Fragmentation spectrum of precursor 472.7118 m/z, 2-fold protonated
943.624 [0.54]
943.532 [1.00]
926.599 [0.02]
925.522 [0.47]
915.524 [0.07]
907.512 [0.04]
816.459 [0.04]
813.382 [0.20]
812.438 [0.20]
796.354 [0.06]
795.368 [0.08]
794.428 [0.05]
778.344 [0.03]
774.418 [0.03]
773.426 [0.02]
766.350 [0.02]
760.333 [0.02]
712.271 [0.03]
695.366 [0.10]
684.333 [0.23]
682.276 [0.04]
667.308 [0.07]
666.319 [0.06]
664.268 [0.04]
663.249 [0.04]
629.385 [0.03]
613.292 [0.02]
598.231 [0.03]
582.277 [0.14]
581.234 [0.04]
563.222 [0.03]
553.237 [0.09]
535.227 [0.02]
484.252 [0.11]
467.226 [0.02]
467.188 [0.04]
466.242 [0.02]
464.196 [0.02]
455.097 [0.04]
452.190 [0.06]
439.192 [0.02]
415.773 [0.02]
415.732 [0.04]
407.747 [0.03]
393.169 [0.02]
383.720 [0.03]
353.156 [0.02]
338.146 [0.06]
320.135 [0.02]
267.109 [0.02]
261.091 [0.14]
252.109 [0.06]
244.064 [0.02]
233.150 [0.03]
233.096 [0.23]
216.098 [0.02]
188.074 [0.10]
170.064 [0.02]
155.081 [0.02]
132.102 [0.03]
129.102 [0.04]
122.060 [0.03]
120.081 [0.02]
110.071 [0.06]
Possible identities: {"MEAEHNTL": 0.99}
Chemical formula: C38H61N11O15S
Calculated mass: 943.4069 Da
Intensity explained: 31%
Bond coverage: 7 of 7
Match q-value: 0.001
Protein's organism: Homo sapiens
Peaks accounted for: 132.102 is y1; 233.150 is y2; 484.252 is y4; 613.292 is y5; 684.333 is y6; 813.382 is y7; 261.091 is b2; 598.231 is b5; 712.271 is b6; 466.242 is y4-H2O; 467.226 is y4-NH3; 666.319 is y6-H2O; 667.308 is y6-NH3; 795.368 is y7-H2O; 796.354 is y7-NH3; 233.096 is a2; 464.196 is prec-NH3++; 320.135 is internal AEH-H2O; 338.146 is internal AEH; 353.156 is internal HNT; 452.190 is internal AEHN; 467.188 is internal EAEH; 110.071 is immonium H

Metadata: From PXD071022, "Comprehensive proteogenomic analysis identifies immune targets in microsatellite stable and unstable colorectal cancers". Taxon: Homo sapiens. The sample: material: primary tumor tissue (colon); clinical group: colorectal adenocarcinoma; extract: HLA class I peptides (W6/32 immunoprecipitation). No protease was added before measurement. The instrument in this experiment was Orbitrap Ascend.